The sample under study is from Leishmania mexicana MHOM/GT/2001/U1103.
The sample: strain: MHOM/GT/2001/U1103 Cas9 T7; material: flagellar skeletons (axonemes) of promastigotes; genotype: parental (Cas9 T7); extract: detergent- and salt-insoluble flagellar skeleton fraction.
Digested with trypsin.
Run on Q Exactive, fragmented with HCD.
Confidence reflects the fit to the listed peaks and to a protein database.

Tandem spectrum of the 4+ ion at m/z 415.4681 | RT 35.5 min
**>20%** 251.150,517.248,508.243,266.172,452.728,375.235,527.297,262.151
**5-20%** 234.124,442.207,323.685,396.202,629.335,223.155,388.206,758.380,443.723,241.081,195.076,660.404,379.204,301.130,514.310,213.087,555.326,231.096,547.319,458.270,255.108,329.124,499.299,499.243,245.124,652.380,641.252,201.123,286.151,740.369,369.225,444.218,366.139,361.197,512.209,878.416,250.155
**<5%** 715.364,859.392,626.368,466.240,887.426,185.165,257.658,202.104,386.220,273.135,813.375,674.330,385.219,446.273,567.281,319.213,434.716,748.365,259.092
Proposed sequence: LHYLVEEEDRLSR
Confidence in the match: very high, 99%
Formula: C72H115N21O24 | Calculated monoisotopic mass: 1657.8424 Da | Precursor error: +0.5 ppm | Matched intensity: 69% | Bonds covered: 9 of 12 | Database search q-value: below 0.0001 | Protein's organism: Leishmania mexicana | Residues whose order the peaks leave open: L1-H2, Y3-L4, S12-R13
What each peak is:
| m/z | ion |
|---|---|
| 251.150 | b2 |
| 517.248 | y8++ |
| 508.243 | y8-H2O++ |
| 266.172 | y4++ |
| 452.728 | y7++ |
| 375.235 | y3 |
| 527.297 | b4 |
| 262.151 | y2 |
| 323.685 | y5++ |
| 396.202 | b3-H2O |
| 629.335 | y5-NH3 |
| 223.155 | a2 |
| 388.206 | y6++ |
| 758.380 | y6-NH3 |
| 443.723 | y7-H2O++ |
| 241.081 | internal EE-H2O |
| 379.204 | y6-H2O++ |
| 301.130 | internal HY |
| 514.310 | y4-NH3 |
| 231.096 | internal EE-CO |
| 499.299 | a4 |
| 245.124 | y2-NH3 |
| 201.123 | internal LS |
| 444.218 | y7-NH3++ |
| 626.368 | b5 |
| 887.426 | y7-NH3 |
| 257.658 | y4-NH3++ |
| 386.220 | a3 |
| 273.135 | internal HY-CO |
| 385.219 | internal DRL |
| 259.092 | internal EE |